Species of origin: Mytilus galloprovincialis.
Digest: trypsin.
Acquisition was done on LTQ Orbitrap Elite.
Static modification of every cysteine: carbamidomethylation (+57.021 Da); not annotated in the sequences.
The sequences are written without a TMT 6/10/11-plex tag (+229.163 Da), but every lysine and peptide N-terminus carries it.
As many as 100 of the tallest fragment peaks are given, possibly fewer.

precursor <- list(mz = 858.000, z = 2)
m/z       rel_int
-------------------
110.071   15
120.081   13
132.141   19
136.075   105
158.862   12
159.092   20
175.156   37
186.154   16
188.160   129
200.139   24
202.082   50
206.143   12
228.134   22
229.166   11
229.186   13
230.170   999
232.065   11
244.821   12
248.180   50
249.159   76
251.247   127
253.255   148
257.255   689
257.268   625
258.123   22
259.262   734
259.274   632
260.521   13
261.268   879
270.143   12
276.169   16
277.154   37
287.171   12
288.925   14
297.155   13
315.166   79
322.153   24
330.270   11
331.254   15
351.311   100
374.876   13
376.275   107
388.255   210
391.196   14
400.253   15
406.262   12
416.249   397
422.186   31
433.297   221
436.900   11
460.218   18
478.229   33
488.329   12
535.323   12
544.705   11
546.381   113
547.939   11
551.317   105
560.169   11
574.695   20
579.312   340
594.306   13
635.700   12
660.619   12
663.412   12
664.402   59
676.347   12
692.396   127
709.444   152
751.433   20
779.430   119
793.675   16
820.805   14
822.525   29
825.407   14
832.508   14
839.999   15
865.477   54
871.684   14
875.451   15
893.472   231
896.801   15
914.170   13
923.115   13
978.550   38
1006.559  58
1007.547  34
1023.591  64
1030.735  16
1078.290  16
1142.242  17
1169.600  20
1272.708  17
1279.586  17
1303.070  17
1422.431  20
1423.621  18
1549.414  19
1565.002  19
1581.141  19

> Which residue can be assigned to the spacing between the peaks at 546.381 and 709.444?
Taking the difference yields 163.063, in agreement with tyrosine (Y), residue mass 163.063.

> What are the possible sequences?
WYISNIYLGK [0.99]

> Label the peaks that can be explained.
376.275 y1, 433.297 y2, 546.381 y3, 709.444 y4, 822.525 y5, 416.249 b1, 579.312 b2, 692.396 b3, 779.430 b4, 893.472 b5, 1006.559 b6, 388.255 a1, 551.317 a2, 664.402 a3, 751.433 a4, 865.477 a5, 297.155 internal ISN-H2O, 315.166 internal ISN, 391.196 internal NIY, 478.229 internal YISN, 136.075 imm(Y), 159.092 imm(W), 230.170 whole tag

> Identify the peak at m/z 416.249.
The peak at m/z 416.249 is assigned to b1, which represents the first residue (W), charge 1+.

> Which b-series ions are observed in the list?
b1, b2, b3, b4, b5 and b6.